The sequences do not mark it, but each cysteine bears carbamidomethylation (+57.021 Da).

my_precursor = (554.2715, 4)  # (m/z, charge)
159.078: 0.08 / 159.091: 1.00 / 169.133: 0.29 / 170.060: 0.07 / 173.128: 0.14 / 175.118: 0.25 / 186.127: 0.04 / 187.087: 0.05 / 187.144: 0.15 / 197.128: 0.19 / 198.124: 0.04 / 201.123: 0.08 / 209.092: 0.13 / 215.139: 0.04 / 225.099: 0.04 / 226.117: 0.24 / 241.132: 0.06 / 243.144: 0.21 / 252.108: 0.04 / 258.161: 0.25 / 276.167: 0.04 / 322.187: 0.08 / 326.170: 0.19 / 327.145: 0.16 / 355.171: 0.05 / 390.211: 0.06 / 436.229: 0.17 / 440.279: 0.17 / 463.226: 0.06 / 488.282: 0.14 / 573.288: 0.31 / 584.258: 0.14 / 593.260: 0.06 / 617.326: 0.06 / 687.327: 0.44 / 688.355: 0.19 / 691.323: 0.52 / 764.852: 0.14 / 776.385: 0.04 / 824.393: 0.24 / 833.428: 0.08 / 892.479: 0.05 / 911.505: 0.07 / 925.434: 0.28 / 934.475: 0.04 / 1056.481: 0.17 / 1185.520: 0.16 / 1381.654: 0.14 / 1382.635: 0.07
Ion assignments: y1 at 175.12; y2 at 322.19; y3 at 436.23; y4 at 573.29; y5 at 687.33; y6 at 824.39; y7 at 925.43; y7++ at 463.23; y8 at 1056.48; y9 at 1185.52; y9++ at 593.26; y11 at 1381.65; y11++ at 691.32; y12++ at 764.85; b2 at 159.08; b7 at 833.43; y9-H2O++ at 584.26; b3-H2O at 327.15; internal PV-CO at 169.13; internal PV at 197.13; internal NK at 243.14; internal HN at 252.11; internal PVE at 326.17; internal NKF at 390.21; W immonium at 159.09
What it could be:
  GTWVNKFPVEMTHNHNFR: 99%
Mods: none | Elemental formula: C100H144N30O26S | Calculated monoisotopic mass: 2213.0589 Da | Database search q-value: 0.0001 | Precursor neutral mass: 2213.057 Da | Stretches of unproven order: G1-T2, W3-K6, P8-V9

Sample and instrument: For digestion, trypsin was used. Analysis was carried out on Q Exactive Plus.